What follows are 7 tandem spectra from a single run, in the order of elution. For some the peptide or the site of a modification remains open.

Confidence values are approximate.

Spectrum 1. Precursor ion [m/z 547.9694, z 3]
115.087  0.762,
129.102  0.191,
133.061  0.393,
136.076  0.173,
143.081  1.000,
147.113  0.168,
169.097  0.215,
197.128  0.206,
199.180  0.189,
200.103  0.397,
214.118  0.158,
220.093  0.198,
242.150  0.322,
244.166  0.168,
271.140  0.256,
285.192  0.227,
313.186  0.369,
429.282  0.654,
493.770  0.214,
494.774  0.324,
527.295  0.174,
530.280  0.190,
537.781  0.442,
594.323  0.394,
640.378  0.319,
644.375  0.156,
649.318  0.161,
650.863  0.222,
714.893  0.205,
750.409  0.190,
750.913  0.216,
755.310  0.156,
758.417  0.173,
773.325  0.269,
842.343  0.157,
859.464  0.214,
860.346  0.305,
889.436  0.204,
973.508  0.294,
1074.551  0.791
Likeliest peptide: AAAGALITNTNSQPK[Carbamidomethyl]K
Conf.: 75%
Fragment matches:
115.087  0.762 [a2],
129.102  0.191 [y1-H2O],
133.061  0.393 [unknown],
136.076  0.173 [unknown],
143.081  1.000 [b2],
147.113  0.168 [y1],
169.097  0.215 [unknown],
197.128  0.206 [unknown],
199.180  0.189 [unknown],
200.103  0.397 [internal-AAG],
214.118  0.158 [b3],
220.093  0.198 [unknown],
242.150  0.322 [internal-GAL],
244.166  0.168 [unknown],
271.140  0.256 [b4],
285.192  0.227 [unknown],
313.186  0.369 [internal-AGAL],
429.282  0.654 [y3],
493.770  0.214 [unknown],
494.774  0.324 [unknown],
527.295  0.174 [unknown],
530.280  0.190 [unknown],
537.781  0.442 [y9++],
594.323  0.394 [y10++],
640.378  0.319 [unknown],
644.375  0.156 [y5],
649.318  0.161 [unknown],
650.863  0.222 [y11++],
714.893  0.205 [y13++],
750.409  0.190 [y14++],
750.913  0.216 [y14++ M+1],
755.310  0.156 [unknown],
758.417  0.173 [y6],
773.325  0.269 [unknown],
842.343  0.157 [unknown],
859.464  0.214 [y7],
860.346  0.305 [unknown],
889.436  0.204 [unknown],
973.508  0.294 [y8],
1074.551  0.791 [y9]

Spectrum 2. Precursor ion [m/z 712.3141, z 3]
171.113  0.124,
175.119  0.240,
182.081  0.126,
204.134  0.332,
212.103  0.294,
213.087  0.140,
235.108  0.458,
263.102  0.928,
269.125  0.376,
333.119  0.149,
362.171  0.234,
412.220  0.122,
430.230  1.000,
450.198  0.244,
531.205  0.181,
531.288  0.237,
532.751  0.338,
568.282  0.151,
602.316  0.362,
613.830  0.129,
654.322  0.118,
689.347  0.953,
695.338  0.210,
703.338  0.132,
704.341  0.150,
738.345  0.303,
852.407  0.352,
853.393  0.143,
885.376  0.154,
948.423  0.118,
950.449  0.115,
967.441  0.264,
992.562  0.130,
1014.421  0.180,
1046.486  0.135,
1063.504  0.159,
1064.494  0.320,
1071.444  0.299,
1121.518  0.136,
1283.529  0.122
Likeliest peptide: FPYTTQM[Oxidation]EGPN[Deamidated]YSATPEGK
Conf.: 95%
Modified residues: oxidation on M7 and deamidation on N11; Backbone bonds with an ion: 10 of 18; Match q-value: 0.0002
Fragment matches:
171.113  0.124 [unknown],
175.119  0.240 [unknown],
182.081  0.126 [unknown],
204.134  0.332 [y2],
212.103  0.294 [unknown],
213.087  0.140 [internal-PN[Deamidated]],
235.108  0.458 [unknown],
263.102  0.928 [unknown],
269.125  0.376 [unknown],
333.119  0.149 [unknown],
362.171  0.234 [internal-PYT],
412.220  0.122 [y4-H2O],
430.230  1.000 [y4],
450.198  0.244 [unknown],
531.205  0.181 [unknown],
531.288  0.237 [unknown],
532.751  0.338 [y10++],
568.282  0.151 [unknown],
602.316  0.362 [y6],
613.830  0.129 [unknown],
654.322  0.118 [unknown],
689.347  0.953 [y7],
695.338  0.210 [unknown],
703.338  0.132 [unknown],
704.341  0.150 [unknown],
738.345  0.303 [b6],
852.407  0.352 [y8],
853.393  0.143 [unknown],
885.376  0.154 [b7],
948.423  0.118 [unknown],
950.449  0.115 [unknown],
967.441  0.264 [y9],
992.562  0.130 [unknown],
1014.421  0.180 [b8],
1046.486  0.135 [y10-H2O],
1063.504  0.159 [unknown],
1064.494  0.320 [y10],
1071.444  0.299 [b9],
1121.518  0.136 [y11],
1283.529  0.122 [b11]

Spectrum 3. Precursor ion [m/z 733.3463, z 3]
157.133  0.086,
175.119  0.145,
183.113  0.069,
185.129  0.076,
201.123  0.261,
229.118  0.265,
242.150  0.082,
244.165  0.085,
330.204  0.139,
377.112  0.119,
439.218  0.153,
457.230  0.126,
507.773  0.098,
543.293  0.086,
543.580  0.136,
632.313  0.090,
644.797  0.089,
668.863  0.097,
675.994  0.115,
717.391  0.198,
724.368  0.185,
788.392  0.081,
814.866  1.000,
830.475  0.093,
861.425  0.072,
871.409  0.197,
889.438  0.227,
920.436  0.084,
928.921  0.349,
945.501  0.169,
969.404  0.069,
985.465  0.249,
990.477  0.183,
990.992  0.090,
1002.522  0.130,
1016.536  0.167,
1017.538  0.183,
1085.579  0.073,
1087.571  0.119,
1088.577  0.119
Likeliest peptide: EVIDLPQDAANRGEAES[Formyl]EAR
Conf.: 30%
Fragment matches:
157.133  0.086 [unknown],
175.119  0.145 [y1],
183.113  0.069 [unknown],
185.129  0.076 [unknown],
201.123  0.261 [a2],
229.118  0.265 [b2],
242.150  0.082 [unknown],
244.165  0.085 [unknown],
330.204  0.139 [unknown],
377.112  0.119 [unknown],
439.218  0.153 [b4-H2O],
457.230  0.126 [b4],
507.773  0.098 [unknown],
543.293  0.086 [unknown],
543.580  0.136 [unknown],
632.313  0.090 [unknown],
644.797  0.089 [y12++],
668.863  0.097 [unknown],
675.994  0.115 [unknown],
717.391  0.198 [unknown],
724.368  0.185 [unknown],
788.392  0.081 [unknown],
814.866  1.000 [y15++],
830.475  0.093 [unknown],
861.425  0.072 [unknown],
871.409  0.197 [y16++],
889.438  0.227 [unknown],
920.436  0.084 [unknown],
928.921  0.349 [y17++],
945.501  0.169 [unknown],
969.404  0.069 [unknown],
985.465  0.249 [y18++],
990.477  0.183 [unknown],
990.992  0.090 [unknown],
1002.522  0.130 [unknown],
1016.536  0.167 [unknown],
1017.538  0.183 [unknown],
1085.579  0.073 [unknown],
1087.571  0.119 [unknown],
1088.577  0.119 [unknown]

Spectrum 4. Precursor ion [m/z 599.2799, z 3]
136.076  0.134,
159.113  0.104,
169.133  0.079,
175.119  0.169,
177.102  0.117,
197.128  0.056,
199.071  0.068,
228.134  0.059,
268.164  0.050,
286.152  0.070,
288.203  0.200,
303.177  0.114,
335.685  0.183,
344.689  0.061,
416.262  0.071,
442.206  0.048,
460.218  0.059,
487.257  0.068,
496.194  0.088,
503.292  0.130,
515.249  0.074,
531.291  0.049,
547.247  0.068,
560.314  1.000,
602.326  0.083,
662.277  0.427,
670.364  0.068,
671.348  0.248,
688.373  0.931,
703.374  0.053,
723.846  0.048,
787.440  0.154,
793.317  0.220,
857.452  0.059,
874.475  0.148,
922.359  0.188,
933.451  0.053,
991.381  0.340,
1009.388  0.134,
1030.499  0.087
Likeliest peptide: [Carbamidomethyl]-FPSASDMESVQGSIQR
Conf.: 70%
Fragment matches:
136.076  0.134 [unknown],
159.113  0.104 [unknown],
169.133  0.079 [unknown],
175.119  0.169 [y1],
177.102  0.117 [a1],
197.128  0.056 [unknown],
199.071  0.068 [unknown],
228.134  0.059 [internal-VQ],
268.164  0.050 [unknown],
286.152  0.070 [y2-NH3],
288.203  0.200 [unknown],
303.177  0.114 [y2],
335.685  0.183 [y6-H2O++],
344.689  0.061 [y6++],
416.262  0.071 [y3],
442.206  0.048 [b4-H2O],
460.218  0.059 [b4],
487.257  0.068 [unknown],
496.194  0.088 [unknown],
503.292  0.130 [y4],
515.249  0.074 [unknown],
531.291  0.049 [unknown],
547.247  0.068 [b5],
560.314  1.000 [y5],
602.326  0.083 [unknown],
662.277  0.427 [b6],
670.364  0.068 [y6-H2O],
671.348  0.248 [y6-NH3],
688.373  0.931 [y6],
703.374  0.053 [unknown],
723.846  0.048 [unknown],
787.440  0.154 [y7],
793.317  0.220 [b7],
857.452  0.059 [y8-NH3],
874.475  0.148 [y8],
922.359  0.188 [b8],
933.451  0.053 [unknown],
991.381  0.340 [b9-H2O],
1009.388  0.134 [b9],
1030.499  0.087 [unknown]

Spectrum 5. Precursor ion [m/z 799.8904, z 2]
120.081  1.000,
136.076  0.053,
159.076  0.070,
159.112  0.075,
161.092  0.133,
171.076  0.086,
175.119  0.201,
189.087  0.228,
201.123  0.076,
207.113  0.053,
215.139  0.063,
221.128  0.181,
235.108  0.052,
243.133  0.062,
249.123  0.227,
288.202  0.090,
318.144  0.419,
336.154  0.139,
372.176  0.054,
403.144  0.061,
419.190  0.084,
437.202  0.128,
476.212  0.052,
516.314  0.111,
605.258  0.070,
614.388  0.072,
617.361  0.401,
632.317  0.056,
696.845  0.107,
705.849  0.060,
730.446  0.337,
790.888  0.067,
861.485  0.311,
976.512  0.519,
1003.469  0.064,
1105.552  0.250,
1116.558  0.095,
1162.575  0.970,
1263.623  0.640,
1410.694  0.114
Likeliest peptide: TSFTGEDMLTT[Formyl]VLR
Conf.: 85%
Modified residues: formylation on T11; Backbone bonds with an ion: 11 of 13; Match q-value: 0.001
Fragment matches:
120.081  1.000 [immonium F],
136.076  0.053 [unknown],
159.076  0.070 [internal-TG],
159.112  0.075 [unknown],
161.092  0.133 [a2],
171.076  0.086 [b2-H2O],
175.119  0.201 [y1],
189.087  0.228 [b2],
201.123  0.076 [unknown],
207.113  0.053 [internal-SF-CO],
215.139  0.063 [internal-LT],
221.128  0.181 [internal-FT-CO],
235.108  0.052 [internal-SF],
243.133  0.062 [unknown],
249.123  0.227 [internal-FT],
288.202  0.090 [y2],
318.144  0.419 [b3-H2O],
336.154  0.139 [b3],
372.176  0.054 [unknown],
403.144  0.061 [internal-TGED],
419.190  0.084 [b4-H2O],
437.202  0.128 [b4],
476.212  0.052 [b5-H2O],
516.314  0.111 [y4],
605.258  0.070 [b6-H2O],
614.388  0.072 [unknown],
617.361  0.401 [y5],
632.317  0.056 [y11++],
696.845  0.107 [y12-H2O++],
705.849  0.060 [y12++],
730.446  0.337 [y6],
790.888  0.067 [precursor-H2O++],
861.485  0.311 [y7],
976.512  0.519 [y8],
1003.469  0.064 [unknown],
1105.552  0.250 [y9],
1116.558  0.095 [unknown],
1162.575  0.970 [y10],
1263.623  0.640 [y11],
1410.694  0.114 [y12]

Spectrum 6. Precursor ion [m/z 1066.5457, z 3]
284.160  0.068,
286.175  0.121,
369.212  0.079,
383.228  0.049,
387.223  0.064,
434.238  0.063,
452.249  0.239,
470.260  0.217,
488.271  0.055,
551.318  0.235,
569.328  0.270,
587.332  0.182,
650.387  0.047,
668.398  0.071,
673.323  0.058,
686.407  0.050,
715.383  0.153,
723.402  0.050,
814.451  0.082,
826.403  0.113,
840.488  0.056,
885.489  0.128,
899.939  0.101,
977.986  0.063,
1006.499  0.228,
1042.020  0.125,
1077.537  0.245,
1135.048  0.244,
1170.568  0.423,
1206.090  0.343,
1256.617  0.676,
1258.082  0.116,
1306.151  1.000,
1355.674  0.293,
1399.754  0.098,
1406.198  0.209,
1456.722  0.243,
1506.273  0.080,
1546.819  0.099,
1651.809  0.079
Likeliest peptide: SVVTTVVTAADAAGRFPSQN[Ammonia-loss]DLEAVQGNIQR
Conf.: 50%
Other possibilities: SVVTTVVTAADAAGRFPSQ[Ammonia-loss]NDLEAVQGNIQR (prob. 20%)
Localization is not certain.
Fragment matches (first sequence):
284.160  0.068 [unknown],
286.175  0.121 [b3],
369.212  0.079 [b4-H2O],
383.228  0.049 [unknown],
387.223  0.064 [b4],
434.238  0.063 [unknown],
452.249  0.239 [unknown],
470.260  0.217 [b5-H2O],
488.271  0.055 [b5],
551.318  0.235 [unknown],
569.328  0.270 [b6-H2O],
587.332  0.182 [unknown],
650.387  0.047 [unknown],
668.398  0.071 [b7-H2O],
673.323  0.058 [unknown],
686.407  0.050 [b7],
715.383  0.153 [y6],
723.402  0.050 [unknown],
814.451  0.082 [y7],
826.403  0.113 [y15++],
840.488  0.056 [b9-H2O],
885.489  0.128 [y8],
899.939  0.101 [y16++],
977.986  0.063 [y17++],
1006.499  0.228 [y18++],
1042.020  0.125 [y19++],
1077.537  0.245 [y20++],
1135.048  0.244 [y21++],
1170.568  0.423 [y22++],
1206.090  0.343 [y23++],
1256.617  0.676 [y24++],
1258.082  0.116 [unknown],
1306.151  1.000 [b26++],
1355.674  0.293 [y26++],
1399.754  0.098 [b15],
1406.198  0.209 [y27++],
1456.722  0.243 [y28++],
1506.273  0.080 [y29++],
1546.819  0.099 [b16],
1651.809  0.079 [y15]

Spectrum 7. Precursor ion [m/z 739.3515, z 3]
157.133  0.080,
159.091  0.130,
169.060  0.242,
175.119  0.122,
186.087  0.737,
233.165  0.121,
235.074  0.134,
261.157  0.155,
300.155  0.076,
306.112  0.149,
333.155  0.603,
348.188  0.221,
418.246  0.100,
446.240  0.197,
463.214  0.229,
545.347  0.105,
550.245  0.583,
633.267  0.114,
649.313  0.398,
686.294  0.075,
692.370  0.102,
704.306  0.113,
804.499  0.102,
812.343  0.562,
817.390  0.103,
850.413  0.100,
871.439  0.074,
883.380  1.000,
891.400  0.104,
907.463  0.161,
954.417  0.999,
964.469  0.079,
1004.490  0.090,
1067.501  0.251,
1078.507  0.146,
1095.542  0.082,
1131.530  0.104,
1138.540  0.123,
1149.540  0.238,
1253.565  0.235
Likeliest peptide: GQFISTSEIDALAAM[Dioxidation]VSDSNK
Conf.: 90%
Modified residues: dioxidation on M15; Backbone bonds with an ion: 14 of 20; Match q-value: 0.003
Fragment matches:
157.133  0.080 [unknown],
159.091  0.130 [unknown],
169.060  0.242 [b2-NH3],
175.119  0.122 [unknown],
186.087  0.737 [b2],
233.165  0.121 [unknown],
235.074  0.134 [internal-AM[Dioxidation]],
261.157  0.155 [y2],
300.155  0.076 [internal-IDA],
306.112  0.149 [internal-AAM[Dioxidation]],
333.155  0.603 [b3],
348.188  0.221 [y3],
418.246  0.100 [a4],
446.240  0.197 [b4],
463.214  0.229 [y4],
545.347  0.105 [unknown],
550.245  0.583 [y5],
633.267  0.114 [unknown],
649.313  0.398 [y6],
686.294  0.075 [unknown],
692.370  0.102 [unknown],
704.306  0.113 [unknown],
804.499  0.102 [unknown],
812.343  0.562 [y7],
817.390  0.103 [unknown],
850.413  0.100 [unknown],
871.439  0.074 [unknown],
883.380  1.000 [y8],
891.400  0.104 [unknown],
907.463  0.161 [unknown],
954.417  0.999 [y9],
964.469  0.079 [unknown],
1004.490  0.090 [unknown],
1067.501  0.251 [y10],
1078.507  0.146 [b10],
1095.542  0.082 [unknown],
1131.530  0.104 [b11-H2O],
1138.540  0.123 [y11],
1149.540  0.238 [b11],
1253.565  0.235 [y12]

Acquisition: Sample details: organism: Synechococcus; treatment: uninfected. The proteins were cleaved with trypsin. Spectra from Q Exactive, fragmentation method HCD.